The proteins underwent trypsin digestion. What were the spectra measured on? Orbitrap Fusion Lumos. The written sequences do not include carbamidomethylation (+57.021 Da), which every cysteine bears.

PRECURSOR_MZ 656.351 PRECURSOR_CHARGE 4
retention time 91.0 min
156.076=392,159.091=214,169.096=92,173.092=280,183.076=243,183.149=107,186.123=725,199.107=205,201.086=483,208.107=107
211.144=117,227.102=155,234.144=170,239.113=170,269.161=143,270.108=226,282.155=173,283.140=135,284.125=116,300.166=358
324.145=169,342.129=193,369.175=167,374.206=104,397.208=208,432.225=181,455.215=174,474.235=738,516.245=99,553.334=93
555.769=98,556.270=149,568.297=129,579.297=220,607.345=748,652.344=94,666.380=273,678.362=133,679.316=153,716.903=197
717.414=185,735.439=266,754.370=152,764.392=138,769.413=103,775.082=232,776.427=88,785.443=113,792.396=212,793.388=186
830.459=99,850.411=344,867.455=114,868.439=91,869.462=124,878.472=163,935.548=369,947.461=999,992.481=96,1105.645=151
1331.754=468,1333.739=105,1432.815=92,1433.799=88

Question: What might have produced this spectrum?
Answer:
1. GKNPEDLIWHTPEGISIKPLYSK, 99%

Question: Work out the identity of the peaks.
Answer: {"imm W": 159.091, "b2-NH3": 169.096, "int. PL-CO": 183.149, "b2": 186.123, "y3^2+": 199.107, "int. PL": 211.144, "int. PE": 227.102, "y2": 234.144, "int. HT": 239.113, "b3-H2O": 282.155, "b3-NH3": 283.140, "int. PEG": 284.125, "b3": 300.166, "int. WH": 324.145, "int. PED": 342.129, "b7-NH3^2+": 369.175, "int. PLY": 374.206, "y3": 397.208, "int. PEDL": 455.215, "y10^2+": 553.334, "int. PEDLI": 568.297, "y5": 607.345, "y12^2+": 666.380, "y13^2+": 716.903, "y6": 735.439, "b7": 754.370, "y20^3+": 775.082, "y14-H2O^2+": 776.427, "y14^2+": 785.443, "b8": 867.455, "y15-H2O^2+": 869.462, "y15^2+": 878.472, "y8": 935.548, "y10": 1105.645, "y12": 1331.754, "y13": 1432.815}

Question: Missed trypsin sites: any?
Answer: Yes; the enzyme missed 1, after K2.